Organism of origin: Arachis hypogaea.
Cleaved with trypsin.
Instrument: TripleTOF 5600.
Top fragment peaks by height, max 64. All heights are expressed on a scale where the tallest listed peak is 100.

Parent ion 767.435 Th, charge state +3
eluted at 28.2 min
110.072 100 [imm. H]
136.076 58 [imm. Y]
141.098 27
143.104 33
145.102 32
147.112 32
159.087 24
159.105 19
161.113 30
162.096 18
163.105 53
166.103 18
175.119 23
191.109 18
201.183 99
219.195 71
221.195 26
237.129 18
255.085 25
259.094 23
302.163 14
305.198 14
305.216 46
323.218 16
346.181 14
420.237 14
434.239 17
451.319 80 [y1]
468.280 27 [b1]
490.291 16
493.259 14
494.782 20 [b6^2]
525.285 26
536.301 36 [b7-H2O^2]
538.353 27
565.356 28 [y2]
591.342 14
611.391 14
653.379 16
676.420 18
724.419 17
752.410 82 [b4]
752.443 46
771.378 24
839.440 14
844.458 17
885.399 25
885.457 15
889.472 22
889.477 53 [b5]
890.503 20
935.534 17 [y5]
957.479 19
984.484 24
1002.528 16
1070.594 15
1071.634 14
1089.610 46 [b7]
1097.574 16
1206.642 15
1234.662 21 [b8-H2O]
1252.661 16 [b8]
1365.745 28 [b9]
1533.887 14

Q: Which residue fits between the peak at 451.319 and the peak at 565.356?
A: With a residue mass of 114.043, asparagine (N) matches the gap of 114.037.

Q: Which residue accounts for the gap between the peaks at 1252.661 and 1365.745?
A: It works out to 113.084, which fits leucine or isoleucine (L/I) (residue mass 113.084).

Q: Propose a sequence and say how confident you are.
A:
1. [+304.2054]-YGLNHVTYLIEQNK[+304.2054]: 0.99

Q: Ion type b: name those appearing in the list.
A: b1, b4, b5, b6, b7, b8 and b9.

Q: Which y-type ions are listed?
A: y1, y2 and y5.